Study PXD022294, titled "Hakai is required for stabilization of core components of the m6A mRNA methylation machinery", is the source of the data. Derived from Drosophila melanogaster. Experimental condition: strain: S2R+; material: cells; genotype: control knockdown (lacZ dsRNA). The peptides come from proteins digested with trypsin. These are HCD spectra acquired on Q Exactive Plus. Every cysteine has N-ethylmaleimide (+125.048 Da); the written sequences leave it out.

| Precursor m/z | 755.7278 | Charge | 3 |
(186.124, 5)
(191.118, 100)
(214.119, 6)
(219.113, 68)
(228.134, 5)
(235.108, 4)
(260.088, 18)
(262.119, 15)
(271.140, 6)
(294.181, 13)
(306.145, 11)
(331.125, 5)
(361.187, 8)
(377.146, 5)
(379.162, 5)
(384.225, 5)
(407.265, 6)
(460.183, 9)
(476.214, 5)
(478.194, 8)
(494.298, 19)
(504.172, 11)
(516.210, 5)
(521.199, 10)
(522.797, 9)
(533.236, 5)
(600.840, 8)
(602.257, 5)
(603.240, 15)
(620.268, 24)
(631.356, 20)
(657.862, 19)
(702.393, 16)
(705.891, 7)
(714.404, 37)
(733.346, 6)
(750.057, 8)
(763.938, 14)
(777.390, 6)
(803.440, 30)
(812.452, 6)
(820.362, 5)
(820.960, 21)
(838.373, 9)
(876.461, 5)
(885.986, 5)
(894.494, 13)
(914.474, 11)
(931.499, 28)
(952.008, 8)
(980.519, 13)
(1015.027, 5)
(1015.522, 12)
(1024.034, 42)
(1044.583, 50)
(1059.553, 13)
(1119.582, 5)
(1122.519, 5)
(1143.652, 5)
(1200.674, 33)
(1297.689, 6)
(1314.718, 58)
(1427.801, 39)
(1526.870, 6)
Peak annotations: 186.124: NV-CO internal, 191.118: a2, 214.119: NV internal, 219.113: b2, 260.088: SGD internal, 262.119: FN internal, 271.140: NGV internal, 294.181: y2, 306.145: b3, 331.125: ASGD internal, 361.187: FNV internal, 377.146: DFN internal, 384.225: VING internal, 407.265: y3, 460.183: b5-H2O, 476.214: DFNV internal, 478.194: b5, 494.298: y4, 522.797: y9^2, 600.840: y11^2, 631.356: y5, 657.862: y12^2, 702.393: y6, 705.891: y13-NH3^2, 714.404: y13^2, 750.057: prec-NH3^3, 763.938: y14^2, 803.440: y7, 812.452: y15-NH3^2, 820.362: b8-H2O, 820.960: y15^2, 838.373: b8, 885.986: y16-NH3^2, 894.494: y16^2, 914.474: y8-NH3, 931.499: y8, 952.008: y17^2, 980.519: y18^2, 1015.027: y19-H2O^2, 1015.522: y19-NH3^2, 1024.034: y19^2, 1044.583: y9, 1059.553: y20^2, 1122.519: b11, 1143.652: y10, 1200.674: y11, 1297.689: y12-NH3, 1314.718: y12, 1427.801: y13, 1526.870: y14
Rank 1: FASGDFNVINGVLQTAHSLFK (confidence 0.99)
Formula: C104H157N27O30
Calculated monoisotopic mass: 2264.1590 Da
Matched intensity: 89%
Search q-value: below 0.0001
Protein: Exportin-2 (Cse1, Q9XZU1)
Organism: Drosophila melanogaster
Precursor neutral mass: 2264.162 Da
Order not shown by the fragments: F20-K21
Likely also present: VAGTITTLQFLSGVVLM(ox)NDIR [z=3] - 228.134: b3, 777.390: y6, 876.461: y7, 1119.582: y10